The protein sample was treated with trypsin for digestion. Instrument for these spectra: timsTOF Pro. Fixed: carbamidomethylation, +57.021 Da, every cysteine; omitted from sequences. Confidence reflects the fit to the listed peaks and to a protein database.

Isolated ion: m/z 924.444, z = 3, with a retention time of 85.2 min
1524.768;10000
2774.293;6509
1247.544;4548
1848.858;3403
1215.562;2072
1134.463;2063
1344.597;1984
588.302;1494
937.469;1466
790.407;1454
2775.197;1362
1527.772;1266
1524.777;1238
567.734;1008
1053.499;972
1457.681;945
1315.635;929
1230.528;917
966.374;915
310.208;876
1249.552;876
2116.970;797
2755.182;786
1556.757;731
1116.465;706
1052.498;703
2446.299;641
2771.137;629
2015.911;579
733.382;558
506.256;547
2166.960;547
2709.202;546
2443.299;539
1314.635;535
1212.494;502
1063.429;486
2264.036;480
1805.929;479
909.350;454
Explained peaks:
- 506.256: y4
- 733.382: y6 +NI
- 790.407: y7 +G
- 937.469: y8 +F
- 1052.498: y9 +D
- 1215.562: y10 +Y
- 1314.635: y11 +V
- 1524.768: y13 +PI
- 1805.929: y16 +PAI
- 909.350: b9
- 966.374: b10 +G
- 1063.429: b11 +P
- 1134.463: b12 +A
- 1247.544: b13 +I
- 1344.597: b14 +P
- 1457.681: b15 +I
- 1556.757: b16 +V
- 1230.528: b13-NH3
- 588.302: PIVYD internal
Potential peptides:
  YNAGACGNTGPAIPIVYDFGNIETTR (very strong)
Mods: only the fixed ones | Elemental formula: C121H183N33O40S | Bonds covered: 13 of 25 | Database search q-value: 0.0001 | Measured neutral mass: 2770.310 Da